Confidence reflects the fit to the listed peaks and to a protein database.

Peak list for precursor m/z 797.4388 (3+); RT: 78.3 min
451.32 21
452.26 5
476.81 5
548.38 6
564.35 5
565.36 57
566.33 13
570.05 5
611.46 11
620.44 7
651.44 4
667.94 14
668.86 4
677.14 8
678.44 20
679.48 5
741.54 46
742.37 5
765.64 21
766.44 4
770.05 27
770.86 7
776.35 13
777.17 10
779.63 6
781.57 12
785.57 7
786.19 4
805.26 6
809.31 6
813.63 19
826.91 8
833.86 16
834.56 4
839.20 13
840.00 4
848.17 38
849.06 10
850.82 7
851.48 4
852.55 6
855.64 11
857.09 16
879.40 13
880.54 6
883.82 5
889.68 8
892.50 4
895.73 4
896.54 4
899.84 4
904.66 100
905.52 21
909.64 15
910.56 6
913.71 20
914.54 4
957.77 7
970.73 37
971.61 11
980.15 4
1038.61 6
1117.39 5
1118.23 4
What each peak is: {"451.32": "y1 +K(+304.21)", "565.36": "y2 +N", "678.44": "y3 +L", "852.55": "y5 +SS", "909.64": "y6 +G", "1038.61": "y7 +E", "476.81": "b5++", "620.44": "b7++ +WT", "677.14": "b8++ +L", "741.54": "b9++ +E", "770.05": "b10++ +G", "813.63": "b11++ +S", "857.09": "b12++ +S", "913.71": "b13++ +L", "970.73": "b14++ +N", "548.38": "y2-NH3", "834.56": "y5-H2O", "892.50": "y6-NH3", "611.46": "b7-H2O++", "667.94": "b8-H2O++", "848.17": "b12-H2O++", "904.66": "b13-H2O++", "452.26": "y1 isotope", "566.33": "y2 isotope", "679.48": "y3 isotope", "910.56": "y6 isotope"}
Best match: (+304.21)-SHLYFWTLEGSSLNK(+304.21)
Confidence: secure, 99%
Competing matches: -
PTMs: a TMTpro tag on the N-terminus and a TMTpro tag on K15; Chemical formula: C99[13C]14H170N22[15N]4O30; Calculated monoisotopic mass: 2389.2927 Da; Error: +0.8 ppm; Explained intensity: 64%; Bond coverage: 9 of 14; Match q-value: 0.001; Taxon: Homo sapiens; Measured neutral mass: 2389.295 Da; Order taken from the database: S1-F5, W6-T7

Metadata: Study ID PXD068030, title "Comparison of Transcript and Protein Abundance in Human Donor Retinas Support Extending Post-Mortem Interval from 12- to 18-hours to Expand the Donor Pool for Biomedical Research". Organism: Homo sapiens. The study tested whether extending the post-mortem interval from 12 to 18 hours changes transcript and protein abundance in human donor retinas. Paired eyes from 7 donors were used: the right eye retina was preserved at 12 hours and the left eye at 18 hours. Proteins were measured by TMTpro 16-plex quantitative proteomics, with all samples in one multiplex split into high-pH fractions. Sample conditions: material: retina (macular punch inferior to fovea); mixed in multiplex: post-mortem interval 12 h and 18 h, 7 donors; fraction: high pH fraction 34% acetonitrile. The peptides come from proteins digested with trypsin. How were the spectra acquired? On Orbitrap Eclipse, using CID. Fragments were measured at unit resolution, so match them within 0.5 m/z.